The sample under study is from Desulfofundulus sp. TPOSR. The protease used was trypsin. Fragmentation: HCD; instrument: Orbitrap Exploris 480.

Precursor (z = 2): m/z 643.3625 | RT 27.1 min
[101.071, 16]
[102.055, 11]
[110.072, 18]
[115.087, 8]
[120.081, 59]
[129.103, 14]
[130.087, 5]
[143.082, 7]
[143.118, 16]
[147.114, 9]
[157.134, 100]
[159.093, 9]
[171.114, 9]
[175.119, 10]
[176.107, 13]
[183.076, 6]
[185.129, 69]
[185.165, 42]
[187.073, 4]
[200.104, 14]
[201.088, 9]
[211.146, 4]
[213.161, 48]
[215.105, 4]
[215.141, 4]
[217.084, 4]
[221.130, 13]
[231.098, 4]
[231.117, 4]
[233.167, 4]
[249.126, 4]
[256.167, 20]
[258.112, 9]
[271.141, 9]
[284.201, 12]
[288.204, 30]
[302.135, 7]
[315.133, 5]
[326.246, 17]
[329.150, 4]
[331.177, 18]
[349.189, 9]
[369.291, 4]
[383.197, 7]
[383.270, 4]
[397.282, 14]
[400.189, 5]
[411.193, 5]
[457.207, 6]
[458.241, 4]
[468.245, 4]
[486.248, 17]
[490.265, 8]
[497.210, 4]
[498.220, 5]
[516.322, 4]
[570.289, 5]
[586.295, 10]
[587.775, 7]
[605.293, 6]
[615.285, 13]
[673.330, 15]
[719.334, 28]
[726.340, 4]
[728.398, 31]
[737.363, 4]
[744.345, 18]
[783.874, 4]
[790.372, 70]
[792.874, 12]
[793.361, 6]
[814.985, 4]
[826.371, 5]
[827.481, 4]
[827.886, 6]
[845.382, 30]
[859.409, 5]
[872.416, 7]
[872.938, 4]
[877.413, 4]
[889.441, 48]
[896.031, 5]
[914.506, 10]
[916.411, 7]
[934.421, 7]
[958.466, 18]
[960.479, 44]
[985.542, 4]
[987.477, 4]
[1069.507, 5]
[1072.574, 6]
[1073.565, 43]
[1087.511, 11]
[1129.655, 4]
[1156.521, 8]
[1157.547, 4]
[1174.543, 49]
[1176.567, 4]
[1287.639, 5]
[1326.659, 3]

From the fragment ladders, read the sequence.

The precursor appears at m/z 643.3625 with charge 2+; its neutral mass is 1284.710 Da.

Start at 19.018 (water plus a proton) and follow the y series from the C-terminus:
y1 175.119: +156.101 = R
y2 288.204: +113.085 = L/I
y4 490.265: +202.061 = a gap (could be A + M, or C + V, or D + S, in either order)
y5 605.293: +115.028 = D
y6 719.334: +114.041 = N
y7 790.372: +71.038 = A
y8 889.441: +99.069 = V
y9 960.479: +71.038 = A
y10 1073.565: +113.086 = L/I
What is left from the last y ion to MH+: 212.15 = a gap (could be L/I + V, in either order)

The b series goes from the N-terminus, and its starting value is a proton (1.007):
b2 213.161: +212.154 = a gap (could be L/I + V, in either order)
b3 326.246: +113.085 = L/I
b4 397.282: +71.036 = A

These singly charged ions give only part of the sequence: {212.154}LAVAND{202.061}LR. I and L are not distinguished.

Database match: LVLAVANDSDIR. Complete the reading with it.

- LV: calculated 212.152, observed 212.154
- SD: calculated 202.059, observed 202.061
Its calculated mass is 1284.704 Da, and the precursor gives 1284.710.

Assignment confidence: high
Fragment annotation: 175.119 = y1, 288.204 = y2, 490.265 = y4, 605.293 = y5, 719.334 = y6, 790.372 = y7, 889.441 = y8, 960.479 = y9, 1073.565 = y10, 213.161 = b2, 326.246 = b3, 397.282 = b4, 872.416 = y8-NH3, 185.165 = a2, 383.270 = internal VLAV